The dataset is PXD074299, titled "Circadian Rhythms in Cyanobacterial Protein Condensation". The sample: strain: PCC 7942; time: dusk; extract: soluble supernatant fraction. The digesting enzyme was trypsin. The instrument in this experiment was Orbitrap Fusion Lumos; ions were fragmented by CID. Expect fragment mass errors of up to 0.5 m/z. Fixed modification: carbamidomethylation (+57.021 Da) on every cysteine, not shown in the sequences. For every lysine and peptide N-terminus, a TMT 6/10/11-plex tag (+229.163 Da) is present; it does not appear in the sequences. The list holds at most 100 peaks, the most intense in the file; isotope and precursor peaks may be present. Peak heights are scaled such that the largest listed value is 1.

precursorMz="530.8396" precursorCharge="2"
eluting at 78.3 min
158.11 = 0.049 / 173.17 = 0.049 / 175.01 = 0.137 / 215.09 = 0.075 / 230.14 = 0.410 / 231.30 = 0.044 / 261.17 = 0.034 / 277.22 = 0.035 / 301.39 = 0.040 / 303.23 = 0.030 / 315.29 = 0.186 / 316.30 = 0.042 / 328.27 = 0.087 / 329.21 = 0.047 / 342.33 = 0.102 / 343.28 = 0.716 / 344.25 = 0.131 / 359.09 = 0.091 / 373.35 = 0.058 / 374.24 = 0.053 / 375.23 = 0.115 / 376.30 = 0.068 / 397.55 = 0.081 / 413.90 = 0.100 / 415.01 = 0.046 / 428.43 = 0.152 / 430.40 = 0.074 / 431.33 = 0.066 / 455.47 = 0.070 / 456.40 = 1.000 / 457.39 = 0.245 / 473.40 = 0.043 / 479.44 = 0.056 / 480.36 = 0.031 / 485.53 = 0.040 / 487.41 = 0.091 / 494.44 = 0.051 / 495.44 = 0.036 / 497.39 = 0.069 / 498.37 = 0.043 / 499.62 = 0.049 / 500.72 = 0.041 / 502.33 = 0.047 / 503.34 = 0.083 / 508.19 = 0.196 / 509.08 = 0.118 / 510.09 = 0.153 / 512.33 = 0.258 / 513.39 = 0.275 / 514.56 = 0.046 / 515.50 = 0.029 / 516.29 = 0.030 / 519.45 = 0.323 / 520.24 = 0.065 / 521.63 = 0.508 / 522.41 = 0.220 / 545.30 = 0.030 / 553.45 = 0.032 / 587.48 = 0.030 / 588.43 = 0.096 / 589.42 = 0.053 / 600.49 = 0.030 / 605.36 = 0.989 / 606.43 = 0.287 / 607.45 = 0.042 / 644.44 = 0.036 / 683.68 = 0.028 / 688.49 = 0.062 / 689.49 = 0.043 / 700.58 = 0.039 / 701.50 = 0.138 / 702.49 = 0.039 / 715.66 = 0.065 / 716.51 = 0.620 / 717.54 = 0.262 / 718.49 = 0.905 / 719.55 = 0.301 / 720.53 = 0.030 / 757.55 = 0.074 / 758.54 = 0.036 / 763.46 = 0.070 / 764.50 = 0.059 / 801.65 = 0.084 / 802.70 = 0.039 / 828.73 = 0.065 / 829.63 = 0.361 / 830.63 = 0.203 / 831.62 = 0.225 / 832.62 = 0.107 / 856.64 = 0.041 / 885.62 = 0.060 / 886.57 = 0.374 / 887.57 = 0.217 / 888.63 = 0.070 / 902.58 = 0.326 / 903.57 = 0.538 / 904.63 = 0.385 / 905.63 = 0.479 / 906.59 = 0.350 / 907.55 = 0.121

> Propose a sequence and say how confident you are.
LLPYLGR - very strong, 99%

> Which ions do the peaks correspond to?
y1-17 = 158.11, a1 = 315.29, y3-17 = 328.27, b1 = 343.28, a2 = 428.43, b2 = 456.40, b2 isotope = 457.39, y4 = 508.19, parent-18^2 = 521.63, b3 = 553.45, y5 = 605.36, y5 isotope = 606.43, a4 = 688.49, b4 = 716.51, b4 isotope = 717.54, y6 = 718.49, y6 isotope = 719.55, b5 = 829.63, b5 isotope = 830.63, b6 = 886.57, b6 isotope = 887.57

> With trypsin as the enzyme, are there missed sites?
There are none.

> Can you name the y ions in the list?
y4, y5 and y6.